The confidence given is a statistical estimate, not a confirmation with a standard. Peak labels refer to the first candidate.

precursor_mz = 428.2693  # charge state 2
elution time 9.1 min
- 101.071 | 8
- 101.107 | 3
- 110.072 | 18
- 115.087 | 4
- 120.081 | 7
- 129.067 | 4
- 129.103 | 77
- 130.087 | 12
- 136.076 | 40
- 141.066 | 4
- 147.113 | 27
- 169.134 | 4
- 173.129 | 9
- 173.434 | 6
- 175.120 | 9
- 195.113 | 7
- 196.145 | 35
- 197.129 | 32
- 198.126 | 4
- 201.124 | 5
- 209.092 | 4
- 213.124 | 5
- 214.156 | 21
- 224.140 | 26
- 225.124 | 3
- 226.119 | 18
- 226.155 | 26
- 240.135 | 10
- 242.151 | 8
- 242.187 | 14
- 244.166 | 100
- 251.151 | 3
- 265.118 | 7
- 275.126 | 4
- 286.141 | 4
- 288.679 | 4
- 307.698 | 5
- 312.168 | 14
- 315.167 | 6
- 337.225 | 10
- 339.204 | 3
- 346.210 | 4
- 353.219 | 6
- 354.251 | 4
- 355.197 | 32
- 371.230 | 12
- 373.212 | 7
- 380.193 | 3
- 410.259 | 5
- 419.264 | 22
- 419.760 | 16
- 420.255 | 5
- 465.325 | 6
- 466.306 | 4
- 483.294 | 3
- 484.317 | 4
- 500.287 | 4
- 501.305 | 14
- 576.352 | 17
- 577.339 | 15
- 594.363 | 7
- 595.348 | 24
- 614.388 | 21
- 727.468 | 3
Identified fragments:
y1	147.113
y2	244.166
y3	373.212
y4	501.305
y5	614.388
y5^2	307.698
y6	727.468
b2	242.151
y1-18	129.103
y1-17	130.087
y2-18	226.155
y3-18	355.197
y4-18	483.294
b2-18	224.140
b2-17	225.124
b3-18	337.225
b4-17	466.306
b5-18	594.363
b5-17	595.348
b6-18^2	346.210
a1	101.071
a2	214.156
parent-18^2	419.264
parent-17^2	419.760
int(LK)	242.187
int(LKE-18)	353.219
int(LKE)	371.230
int(LLKE)	484.317
Imm-K	101.107
Suggested sequence: QLLKEPK, 99%
Calculated monoisotopic mass: 854.5226 Da
Bond coverage: 6 of 6
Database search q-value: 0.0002
Measured neutral mass: 854.524 Da
Residues the ladder does not order: none

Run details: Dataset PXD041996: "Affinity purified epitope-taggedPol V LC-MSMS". The biological source of the sample is Arabidopsis thaliana. Conditions of this sample: strain: T87 cell line; material: cultured cells; genotype: stably expressing 3xFLAG-10xHis-NRPE1 and GFP; extract: anti-FLAG affinity purified Pol V complex; medium: JPL3 medium. The proteins underwent trypsin digestion. Instrument and fragmentation method: Q Exactive, HCD.